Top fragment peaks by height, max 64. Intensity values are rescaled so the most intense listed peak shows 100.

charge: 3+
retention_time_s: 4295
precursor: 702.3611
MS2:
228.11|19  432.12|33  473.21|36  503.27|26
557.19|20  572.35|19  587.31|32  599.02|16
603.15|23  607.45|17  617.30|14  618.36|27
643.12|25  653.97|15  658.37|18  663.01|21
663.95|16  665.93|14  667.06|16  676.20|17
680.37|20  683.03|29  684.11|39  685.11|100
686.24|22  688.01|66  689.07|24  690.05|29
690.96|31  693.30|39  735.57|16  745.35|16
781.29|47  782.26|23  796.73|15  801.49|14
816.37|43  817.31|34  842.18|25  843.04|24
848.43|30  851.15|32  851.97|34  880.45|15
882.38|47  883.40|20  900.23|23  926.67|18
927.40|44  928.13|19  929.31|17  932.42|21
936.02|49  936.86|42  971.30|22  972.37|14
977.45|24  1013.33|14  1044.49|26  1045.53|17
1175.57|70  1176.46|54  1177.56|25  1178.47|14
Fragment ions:
  503.27 y5 or b9^2
  607.45 y11^2
  618.36 y6
  653.97 b12-H2O^2
  663.01 b12^2
  680.37 b6
  781.29 y7
  782.26 y7+i
  851.15 y15^2
  882.38 y8
  883.40 y8+i
  936.02 y17^2
  1013.33 y9
Proposed sequence: SFGLFKPDLSMTYDVGLSK
How sure: near certain, 99%
Mods: none
Formula: C97H149N21O29S
Error: +3.0 ppm
Share of listed intensity explained: 20%
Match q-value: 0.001
Precursor neutral mass: 2104.061 Da
Residues whose order the peaks leave open: S1-F2, G3-L4, F5-K6, P7-D8, L9-S10, D14-K19

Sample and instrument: Enzymatic digestion was performed using trypsin. The fragments were produced by CID. Fragment m/z values are accurate only to about 0.5.